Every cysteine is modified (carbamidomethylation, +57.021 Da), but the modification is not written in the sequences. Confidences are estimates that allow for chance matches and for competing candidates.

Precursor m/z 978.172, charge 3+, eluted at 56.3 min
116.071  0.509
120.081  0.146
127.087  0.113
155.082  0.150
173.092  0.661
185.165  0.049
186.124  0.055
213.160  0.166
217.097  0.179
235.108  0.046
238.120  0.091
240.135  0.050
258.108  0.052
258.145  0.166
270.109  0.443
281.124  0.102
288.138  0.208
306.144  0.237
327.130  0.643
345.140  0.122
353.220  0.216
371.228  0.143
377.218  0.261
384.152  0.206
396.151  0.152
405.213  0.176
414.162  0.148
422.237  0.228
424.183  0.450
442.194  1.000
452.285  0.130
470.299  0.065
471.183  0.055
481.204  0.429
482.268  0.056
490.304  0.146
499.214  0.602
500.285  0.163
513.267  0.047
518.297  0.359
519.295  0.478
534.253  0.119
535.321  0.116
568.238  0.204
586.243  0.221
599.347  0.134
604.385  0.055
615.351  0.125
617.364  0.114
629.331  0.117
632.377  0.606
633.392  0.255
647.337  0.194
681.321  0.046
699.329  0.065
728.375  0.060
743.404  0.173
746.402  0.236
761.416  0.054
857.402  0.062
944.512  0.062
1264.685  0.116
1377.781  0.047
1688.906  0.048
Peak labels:
* 116.071 = y1
* 120.081 = Imm-F
* 155.082 = y2-18
* 173.092 = y2
* 185.165 = int(VL-28)
* 213.160 = int(VL)
* 217.097 = b2-18
* 235.108 = b2
* 240.135 = int(SAV-18)
* 258.108 = int(QE)
* 258.145 = int(SAV)
* 270.109 = y3-18
* 288.138 = b3-18
* 306.144 = b3
* 327.130 = y4-18
* 345.140 = y4
* 371.228 = int(SAVL)
* 377.218 = a4
* 405.213 = b4
* 422.237 = int(PPLN)
* 424.183 = y5-18
* 442.194 = y5
* 481.204 = y6-18
* 490.304 = a5
* 499.214 = y6
* 500.285 = b5-18
* 513.267 = int(PSAGLS)
* 518.297 = b5
* 519.295 = int(PPPLN)
* 535.321 = int(PPLNL)
* 568.238 = y7-18
* 586.243 = y7
* 599.347 = b6-18
* 617.364 = b6
* 632.377 = int(PPPLNL)
* 681.321 = y8-18
* 699.329 = y8
* 746.402 = b7
* 1264.685 = b12
* 1377.781 = b13
Plausible peptides:
1. FSAVLVEPPPLNLPSAGLSSQELSGPGDGP (prob. 99%)
Modifications: none
Molecular formula: C131H206N32O44
Matched intensity: 79%
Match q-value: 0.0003
From protein: Transcription intermediary factor 1-beta (Trim28, Q62318)
Taxon: Mus musculus

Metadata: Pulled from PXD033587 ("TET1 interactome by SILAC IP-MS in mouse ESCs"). The origin of the sample is Mus musculus. Sample conditions: material: embryonic stem cells; silac mix: Tet1 FLAG IP (light) vs empty vector IP (heavy). Peptides were generated by digestion with trypsin. Fragmentation: HCD; instrument: LTQ Orbitrap Velos.